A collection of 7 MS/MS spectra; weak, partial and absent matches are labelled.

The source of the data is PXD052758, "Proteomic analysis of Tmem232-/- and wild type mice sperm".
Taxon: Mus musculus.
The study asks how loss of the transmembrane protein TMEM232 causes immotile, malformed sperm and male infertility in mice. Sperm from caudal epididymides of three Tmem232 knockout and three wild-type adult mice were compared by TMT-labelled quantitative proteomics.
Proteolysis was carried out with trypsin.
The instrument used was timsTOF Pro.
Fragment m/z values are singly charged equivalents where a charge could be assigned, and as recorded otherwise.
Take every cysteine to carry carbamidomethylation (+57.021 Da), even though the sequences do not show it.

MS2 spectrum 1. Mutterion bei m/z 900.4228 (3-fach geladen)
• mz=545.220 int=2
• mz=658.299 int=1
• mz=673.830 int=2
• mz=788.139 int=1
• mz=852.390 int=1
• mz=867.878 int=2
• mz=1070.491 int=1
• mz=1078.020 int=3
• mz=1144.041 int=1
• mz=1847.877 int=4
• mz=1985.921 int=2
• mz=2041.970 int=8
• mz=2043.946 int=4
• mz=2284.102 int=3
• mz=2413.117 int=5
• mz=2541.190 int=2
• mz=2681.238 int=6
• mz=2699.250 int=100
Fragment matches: 673.830 (y10²⁺), 1847.877 (y14), 2041.970 (y16 +GH), 1078.020 (y17²⁺ +I), 2284.102 (y18 +E), 2413.117 (y19 +E), 2541.190 (y20 +Q), 545.220 (b5), 658.299 (b6 +I), 852.390 (b8 +GH), 2699.250 (precursor)
Top candidate: ASQEEIGHLQMEQCELLEDQRR
Match confidence: probable
Next best: none
Calculated mass: 2698.2439 Da
Bonds covered: 7 of 21
Protein's organism: Mus musculus
Stretches of unproven order: A1-S2, G7-H8, L9-E12, Q13-R22

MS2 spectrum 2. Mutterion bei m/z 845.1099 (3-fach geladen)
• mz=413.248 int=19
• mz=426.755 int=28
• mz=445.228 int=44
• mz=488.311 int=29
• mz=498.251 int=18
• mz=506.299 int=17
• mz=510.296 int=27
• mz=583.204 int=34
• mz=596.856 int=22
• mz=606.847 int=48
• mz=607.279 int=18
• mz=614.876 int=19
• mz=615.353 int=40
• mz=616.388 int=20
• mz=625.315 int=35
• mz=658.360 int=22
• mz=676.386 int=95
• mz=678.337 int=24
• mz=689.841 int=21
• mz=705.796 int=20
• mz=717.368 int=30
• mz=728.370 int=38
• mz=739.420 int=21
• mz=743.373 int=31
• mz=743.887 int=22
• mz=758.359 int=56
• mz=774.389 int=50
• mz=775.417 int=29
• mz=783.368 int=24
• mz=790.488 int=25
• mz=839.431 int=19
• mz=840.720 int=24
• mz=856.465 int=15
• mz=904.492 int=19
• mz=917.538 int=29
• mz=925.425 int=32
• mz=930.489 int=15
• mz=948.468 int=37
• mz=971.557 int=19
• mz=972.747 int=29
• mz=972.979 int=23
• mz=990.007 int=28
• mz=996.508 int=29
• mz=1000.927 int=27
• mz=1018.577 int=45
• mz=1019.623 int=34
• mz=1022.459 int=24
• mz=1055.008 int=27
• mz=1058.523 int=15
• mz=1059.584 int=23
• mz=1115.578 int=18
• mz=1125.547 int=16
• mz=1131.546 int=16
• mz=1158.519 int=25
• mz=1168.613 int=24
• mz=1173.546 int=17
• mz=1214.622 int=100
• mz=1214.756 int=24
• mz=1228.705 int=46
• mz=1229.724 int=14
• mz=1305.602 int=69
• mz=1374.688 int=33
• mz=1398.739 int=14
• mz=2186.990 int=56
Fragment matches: 488.311 (y4), 676.386 (y6 +TS), 917.538 (y8 +QL), 1018.577 (y9 +T), 1228.705 (y11 +PI), 614.876 (y11²⁺), 996.508 (y17²⁺), 445.228 (b4), 728.370 (b6 +PW), 1305.602 (b11), 758.359 (b13²⁺ +PI), 498.251 (b9-H2O²⁺), 1058.523 (b19-NH3²⁺), 839.431 (precursor-NH3³⁺)
Top candidate: HHGIPWPSTEYPITQLTSSIIR
Match confidence: probable
Next best: none
Calculated mass: 2532.3125 Da
Bonds covered: 8 of 21
Protein's organism: Mus musculus
Stretches of unproven order: H1-I4, P7-Y11, P12-I13, Q15-L16, T17-S18, S19-R22

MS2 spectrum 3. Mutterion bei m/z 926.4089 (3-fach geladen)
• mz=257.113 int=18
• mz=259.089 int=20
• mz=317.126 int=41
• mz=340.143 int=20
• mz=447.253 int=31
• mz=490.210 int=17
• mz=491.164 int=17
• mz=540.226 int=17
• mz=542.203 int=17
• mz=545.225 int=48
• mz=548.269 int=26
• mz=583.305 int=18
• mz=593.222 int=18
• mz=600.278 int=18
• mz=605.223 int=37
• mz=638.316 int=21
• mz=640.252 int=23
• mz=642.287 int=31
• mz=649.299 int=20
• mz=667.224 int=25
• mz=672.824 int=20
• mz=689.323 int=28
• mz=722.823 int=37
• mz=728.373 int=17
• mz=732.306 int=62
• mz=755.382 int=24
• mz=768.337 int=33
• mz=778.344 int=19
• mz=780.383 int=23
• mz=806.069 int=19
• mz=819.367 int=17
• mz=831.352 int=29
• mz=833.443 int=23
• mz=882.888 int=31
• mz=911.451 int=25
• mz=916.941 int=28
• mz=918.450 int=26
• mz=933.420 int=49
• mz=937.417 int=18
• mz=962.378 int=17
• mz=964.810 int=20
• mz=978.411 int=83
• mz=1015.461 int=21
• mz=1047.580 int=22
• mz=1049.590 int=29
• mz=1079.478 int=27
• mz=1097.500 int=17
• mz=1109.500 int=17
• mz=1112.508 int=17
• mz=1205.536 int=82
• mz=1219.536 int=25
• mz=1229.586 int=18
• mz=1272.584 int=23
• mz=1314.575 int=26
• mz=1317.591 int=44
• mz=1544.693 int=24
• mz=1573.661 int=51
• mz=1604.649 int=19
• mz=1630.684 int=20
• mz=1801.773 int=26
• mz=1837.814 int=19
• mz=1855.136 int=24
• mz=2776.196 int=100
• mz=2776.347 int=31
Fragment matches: 978.411 (y8), 1205.536 (y10 +VQ), 732.306 (y12²⁺ +EE), 317.126 (b3 +CGV), 605.223 (b5 +CQ), 933.420 (b8 +KTV), 1314.575 (b11 +YFA), 545.225 (y9-NH3²⁺), 1079.478 (b9-NH3), 540.226 (b9-NH3²⁺), 649.299 (b11-NH3²⁺), 778.344 (b13-NH3²⁺)
Top candidate: CGVCQKTVYFAEEVQCEGNSFHK
Match confidence: probable
Next best: none
Calculated mass: 2776.2044 Da
Bonds covered: 6 of 22
Protein's organism: Mus musculus
Stretches of unproven order: C1-V3, C4-Q5, K6-V8, Y9-A11, V14-Q15, C16-K23

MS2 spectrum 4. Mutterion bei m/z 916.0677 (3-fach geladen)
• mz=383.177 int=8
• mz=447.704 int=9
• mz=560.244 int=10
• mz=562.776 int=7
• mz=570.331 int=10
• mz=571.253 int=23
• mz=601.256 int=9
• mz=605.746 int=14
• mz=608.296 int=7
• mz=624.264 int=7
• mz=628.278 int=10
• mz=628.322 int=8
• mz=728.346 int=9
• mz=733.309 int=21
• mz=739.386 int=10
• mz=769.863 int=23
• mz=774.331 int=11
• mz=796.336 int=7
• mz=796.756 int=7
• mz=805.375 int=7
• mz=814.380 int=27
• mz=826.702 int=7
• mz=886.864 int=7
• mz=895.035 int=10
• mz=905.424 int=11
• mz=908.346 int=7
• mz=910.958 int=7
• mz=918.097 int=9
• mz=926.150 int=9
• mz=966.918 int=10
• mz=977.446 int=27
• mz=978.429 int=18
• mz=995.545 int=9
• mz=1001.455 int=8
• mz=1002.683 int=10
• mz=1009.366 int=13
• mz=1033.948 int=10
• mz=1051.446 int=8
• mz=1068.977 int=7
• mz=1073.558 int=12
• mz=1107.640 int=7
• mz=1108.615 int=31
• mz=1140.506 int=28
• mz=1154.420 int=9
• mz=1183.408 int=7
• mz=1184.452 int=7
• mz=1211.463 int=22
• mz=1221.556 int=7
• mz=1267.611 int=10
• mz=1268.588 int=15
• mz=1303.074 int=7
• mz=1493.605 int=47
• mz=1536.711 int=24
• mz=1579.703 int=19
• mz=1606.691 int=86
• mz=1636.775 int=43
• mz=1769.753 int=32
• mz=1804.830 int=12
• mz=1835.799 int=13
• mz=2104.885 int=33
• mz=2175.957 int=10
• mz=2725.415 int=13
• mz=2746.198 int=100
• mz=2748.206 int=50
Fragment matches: 571.253 (y4), 628.278 (y5 +G), 814.380 (y7 +SV), 977.446 (y8 +Y), 1140.506 (y9 +Y), 1536.711 (y12 +PWL), 774.331 (b6), 605.746 (b9²⁺ +FEC), 1493.605 (b11 +PW), 1606.691 (b12 +L), 1769.753 (b13 +Y), 966.918 (b14²⁺ +Y), 2175.957 (b17 +SVG), 978.429 (y15-NH3²⁺), 1051.446 (b16-NH3²⁺), 2746.198 (precursor)
Top candidate: KNACHYFECPWLYYSVGTCYK
Match confidence: probable
Next best: none
Calculated mass: 2745.1814 Da
Bonds covered: 8 of 20
Protein's organism: Mus musculus
Stretches of unproven order: K1-Y6, F7-C9, P10-W11, S15-V16, T18-K21

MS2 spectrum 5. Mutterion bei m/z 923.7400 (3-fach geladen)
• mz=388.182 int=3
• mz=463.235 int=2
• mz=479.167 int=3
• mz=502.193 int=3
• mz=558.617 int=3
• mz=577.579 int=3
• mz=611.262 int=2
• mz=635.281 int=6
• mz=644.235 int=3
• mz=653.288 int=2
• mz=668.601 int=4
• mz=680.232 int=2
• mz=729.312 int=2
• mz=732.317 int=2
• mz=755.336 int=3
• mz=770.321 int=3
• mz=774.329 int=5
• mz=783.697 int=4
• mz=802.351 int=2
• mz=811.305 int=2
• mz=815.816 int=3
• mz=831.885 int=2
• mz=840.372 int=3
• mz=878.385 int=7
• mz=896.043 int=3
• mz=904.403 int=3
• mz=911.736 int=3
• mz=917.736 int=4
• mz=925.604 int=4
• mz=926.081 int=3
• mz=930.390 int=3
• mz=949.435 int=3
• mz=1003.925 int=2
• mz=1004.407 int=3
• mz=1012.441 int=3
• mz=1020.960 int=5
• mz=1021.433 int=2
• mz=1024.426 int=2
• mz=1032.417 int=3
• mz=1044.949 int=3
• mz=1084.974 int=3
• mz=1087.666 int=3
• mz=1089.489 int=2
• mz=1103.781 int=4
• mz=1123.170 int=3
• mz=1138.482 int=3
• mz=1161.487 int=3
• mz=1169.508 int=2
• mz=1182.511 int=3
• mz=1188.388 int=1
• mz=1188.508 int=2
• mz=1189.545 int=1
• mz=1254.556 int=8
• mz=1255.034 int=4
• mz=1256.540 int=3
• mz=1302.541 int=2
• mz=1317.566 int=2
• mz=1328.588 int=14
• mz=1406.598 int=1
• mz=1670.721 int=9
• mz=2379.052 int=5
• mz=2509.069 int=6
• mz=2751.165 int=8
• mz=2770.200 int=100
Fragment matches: 1020.960 (y17²⁺), 1089.489 (y18²⁺ +H), 1169.508 (y19²⁺ +C), 2509.069 (y21 +GN), 1255.034 (y21²⁺), 729.312 (b6), 1328.588 (b11), 1003.925 (b16²⁺), 1012.441 (y17-NH3²⁺), 917.736 (precursor-H2O³⁺)
Top candidate: FIGNCHPDHLHCCINMKELEGST
Match confidence: probable
Next best: none
Calculated mass: 2768.1927 Da
Bonds covered: 6 of 22
Protein's organism: Mus musculus
Stretches of unproven order: F1-I2, G3-N4, P7-H11, C12-M16, K17-T23

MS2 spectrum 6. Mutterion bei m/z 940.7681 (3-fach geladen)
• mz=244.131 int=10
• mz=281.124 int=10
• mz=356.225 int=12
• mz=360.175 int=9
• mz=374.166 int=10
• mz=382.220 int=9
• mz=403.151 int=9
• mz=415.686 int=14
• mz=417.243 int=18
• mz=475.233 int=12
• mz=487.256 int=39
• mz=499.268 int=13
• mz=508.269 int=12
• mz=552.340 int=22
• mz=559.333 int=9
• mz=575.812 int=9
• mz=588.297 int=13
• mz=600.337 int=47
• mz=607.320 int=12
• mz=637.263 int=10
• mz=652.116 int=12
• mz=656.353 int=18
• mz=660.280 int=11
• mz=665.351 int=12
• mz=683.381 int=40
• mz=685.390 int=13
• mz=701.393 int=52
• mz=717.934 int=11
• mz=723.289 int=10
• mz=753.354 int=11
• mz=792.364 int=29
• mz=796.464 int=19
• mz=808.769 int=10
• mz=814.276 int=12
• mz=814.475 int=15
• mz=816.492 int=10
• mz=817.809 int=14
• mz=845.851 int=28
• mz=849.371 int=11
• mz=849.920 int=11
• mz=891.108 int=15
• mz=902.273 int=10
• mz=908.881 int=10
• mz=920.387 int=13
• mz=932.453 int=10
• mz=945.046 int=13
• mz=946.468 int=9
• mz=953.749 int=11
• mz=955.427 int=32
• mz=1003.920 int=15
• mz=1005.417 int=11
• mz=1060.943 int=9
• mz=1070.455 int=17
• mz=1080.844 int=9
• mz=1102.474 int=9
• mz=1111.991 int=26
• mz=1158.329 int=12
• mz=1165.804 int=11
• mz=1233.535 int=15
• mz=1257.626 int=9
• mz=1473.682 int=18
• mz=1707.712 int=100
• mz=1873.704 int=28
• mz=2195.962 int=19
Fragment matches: 417.243 (y3 +ELR), 792.364 (y6 +CNT), 955.427 (y7 +Y), 1070.455 (y8 +D), 1233.535 (y9 +Y), 1003.920 (y16²⁺), 487.256 (b4), 600.337 (b5 +I), 701.393 (b6 +T), 814.475 (b7 +I), 723.289 (y11-NH3²⁺), 908.881 (y14-H2O²⁺), 1102.474 (y18-NH3²⁺), 683.381 (b6-H2O), 796.464 (b7-H2O), 637.263 (int. PFNDY)
Top candidate: IIEMITIGDQPFNDYDYCNTELR
Match confidence: probable
Next best: none
Calculated mass: 2819.2782 Da
Bonds covered: 9 of 22
Protein's organism: Mus musculus
Stretches of unproven order: I1-M4, G8-D14, C18-T20, E21-R23

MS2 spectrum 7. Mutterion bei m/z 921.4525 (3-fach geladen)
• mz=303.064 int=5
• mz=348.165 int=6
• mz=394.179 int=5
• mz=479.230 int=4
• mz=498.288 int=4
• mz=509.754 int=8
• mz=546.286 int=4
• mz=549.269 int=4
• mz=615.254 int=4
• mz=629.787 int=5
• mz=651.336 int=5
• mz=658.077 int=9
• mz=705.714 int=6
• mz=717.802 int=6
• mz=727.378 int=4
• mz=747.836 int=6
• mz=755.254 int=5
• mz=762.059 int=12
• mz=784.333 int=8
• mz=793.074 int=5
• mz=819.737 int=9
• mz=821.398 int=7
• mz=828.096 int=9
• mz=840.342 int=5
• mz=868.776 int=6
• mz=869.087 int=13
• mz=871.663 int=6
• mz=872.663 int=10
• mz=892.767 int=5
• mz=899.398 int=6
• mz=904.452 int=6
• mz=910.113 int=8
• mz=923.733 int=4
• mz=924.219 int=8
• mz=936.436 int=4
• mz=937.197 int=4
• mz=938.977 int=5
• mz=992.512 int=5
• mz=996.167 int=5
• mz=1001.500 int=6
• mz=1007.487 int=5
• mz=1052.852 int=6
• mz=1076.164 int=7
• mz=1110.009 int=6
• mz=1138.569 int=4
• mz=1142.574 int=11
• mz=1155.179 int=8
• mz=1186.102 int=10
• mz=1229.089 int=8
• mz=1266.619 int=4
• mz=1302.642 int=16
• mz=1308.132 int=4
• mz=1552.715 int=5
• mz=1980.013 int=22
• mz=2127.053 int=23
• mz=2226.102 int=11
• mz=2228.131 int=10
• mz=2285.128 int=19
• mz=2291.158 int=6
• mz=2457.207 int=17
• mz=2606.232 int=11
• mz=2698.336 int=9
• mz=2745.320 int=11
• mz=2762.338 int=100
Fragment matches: 1980.013 (y19), 2127.053 (y20 +M[Oxidation]), 2226.102 (y21 +V), 2457.207 (y24 +SSG), 819.737 (y24³⁺), 1302.642 (y25²⁺ +F), 2762.338 (precursor)
Top candidate: SAFSSGVM[Oxidation]SGTGSALHSVTHLLESVER
Match confidence: possible
Next best: none